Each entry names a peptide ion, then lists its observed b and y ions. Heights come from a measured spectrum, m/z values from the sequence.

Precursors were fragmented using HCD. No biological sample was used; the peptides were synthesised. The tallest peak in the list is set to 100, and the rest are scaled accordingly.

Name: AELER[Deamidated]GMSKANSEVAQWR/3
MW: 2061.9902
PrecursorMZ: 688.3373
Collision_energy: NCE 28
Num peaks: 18
175.12 4 y(1)
201.09 39 b(2)
314.17 13 b(3)
361.20 3 y(2)
443.21 10 b(4)
489.26 12 y(3)
560.29 34 y(4)
594.81 4 y(10)^2+
638.33 16 y(11)^2+
659.36 23 y(5)
703.85 10 y(12)^2+
732.36 100 y(13)^2+
788.40 11 y(6)
810.90 25 y(14)^2+
875.44 38 y(7)
931.96 17 y(16)^2+
989.48 14 y(8)
1060.52 13 y(9)

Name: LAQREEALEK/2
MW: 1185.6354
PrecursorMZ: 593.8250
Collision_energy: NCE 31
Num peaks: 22
147.11 66 y(1)
185.13 11 b(2)
276.16 44 y(2)
364.19 5 b(6)^2+
389.24 12 y(3)
399.71 13 b(7)^2+
456.25 3 b(8)^2+
460.28 18 y(4)
469.29 5 b(4)
501.76 7 y(8)^2+
520.77 3 b(9)^2+
537.28 13 y(9)^2+
589.32 5 y(5)
598.33 8 b(5)
718.36 3 y(6)
727.37 33 b(6)
798.41 70 b(7)
874.46 4 y(7)
911.49 100 b(8)
1002.52 7 y(8)
1040.54 99 b(9)
1073.56 4 y(9)

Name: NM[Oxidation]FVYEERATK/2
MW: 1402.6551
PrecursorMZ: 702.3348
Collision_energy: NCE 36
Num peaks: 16
147.11 7 y(1)
248.16 5 y(2)
262.09 94 b(2)
319.20 4 y(3)
409.15 35 b(3)
448.73 4 y(7)^2+
475.30 13 y(4)
498.26 3 y(8)^2+
508.22 4 b(4)
571.80 4 y(9)^2+
604.34 27 y(5)
645.31 3 y(10)^2+
733.38 25 y(6)
896.45 100 y(7)
995.52 49 y(8)
1142.58 59 y(9)

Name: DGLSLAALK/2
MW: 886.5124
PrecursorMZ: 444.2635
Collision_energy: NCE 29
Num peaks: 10
147.11 9 y(1)
173.06 10 b(2)
260.20 11 y(2)
286.14 7 b(3)
331.23 9 y(3)
402.27 19 y(4)
515.36 17 y(5)
602.39 100 y(6)
715.47 9 y(7)
772.49 3 y(8)

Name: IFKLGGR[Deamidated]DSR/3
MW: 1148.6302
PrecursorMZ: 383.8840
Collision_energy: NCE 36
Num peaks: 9
175.12 12 y(1)
262.15 100 y(2)
377.18 16 y(3)
389.25 10 b(3)
445.25 2 y(8)^2+
591.28 2 y(5)
648.31 20 y(6)
761.39 22 y(7)
889.48 1 y(8)

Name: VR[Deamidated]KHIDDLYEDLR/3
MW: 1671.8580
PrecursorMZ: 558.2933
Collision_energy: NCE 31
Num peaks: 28
175.12 8 y(1)
257.16 5 b(2)
288.20 100 y(2)
318.20 2 b(5)^2+
348.17 10 y(5)^2+
375.72 5 b(6)^2+
403.23 19 y(3)
404.71 1 y(6)^2+
433.23 15 b(7)^2+
489.77 8 b(8)^2+
522.31 2 b(4)
532.27 52 y(4)
571.30 2 b(9)^2+
635.40 1 b(5)
635.82 2 b(10)^2+
644.81 16 y(10)^2+
693.34 6 b(11)^2+
695.34 67 y(5)
708.86 26 y(11)^2+
750.43 1 b(6)
787.40 4 y(12)^2+
808.42 14 y(6)
865.45 5 b(7)
923.45 14 y(7)
978.54 4 b(8)
1038.47 14 y(8)
1151.56 6 y(9)
1288.62 2 y(10)

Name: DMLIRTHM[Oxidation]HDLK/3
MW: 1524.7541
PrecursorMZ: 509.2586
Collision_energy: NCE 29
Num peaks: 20
147.11 16 y(1)
247.07 25 b(2)
260.20 55 y(2)
360.16 7 b(3)
375.22 3 y(3)
434.23 2 b(7)^2+
507.75 2 b(8)^2+
512.28 4 y(4)
527.27 11 y(8)^2+
576.28 14 b(9)^2+
583.81 45 y(9)^2+
629.34 2 b(5)
633.79 83 b(10)^2+
640.35 100 y(10)^2+
659.32 4 y(5)
690.33 6 b(11)^2+
705.87 4 y(11)^2+
730.39 2 b(6)
867.45 5 b(7)
1014.49 3 b(8)

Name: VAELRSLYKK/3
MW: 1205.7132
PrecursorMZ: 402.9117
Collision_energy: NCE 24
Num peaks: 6
147.11 5 y(1)
171.11 7 b(2)
275.21 1 y(2)
454.29 9 y(7)^2+
518.81 44 y(8)^2+
554.33 100 y(9)^2+

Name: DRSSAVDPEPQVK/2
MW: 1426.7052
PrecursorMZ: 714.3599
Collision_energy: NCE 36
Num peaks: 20
147.11 9 y(1)
246.18 14 y(2)
272.14 3 b(2)
359.17 1 b(3)
366.17 1 b(7)^2+
374.24 2 y(3)
414.70 3 b(8)^2+
471.29 48 y(4)
479.22 1 b(9)^2+
517.24 2 b(5)
600.34 1 y(5)
616.30 16 b(6)
656.85 3 y(12)^2+
697.39 24 y(6)
731.33 100 b(7)
812.41 2 y(7)
828.38 2 b(8)
957.43 42 b(9)
1182.54 7 b(11)
1281.61 2 b(12)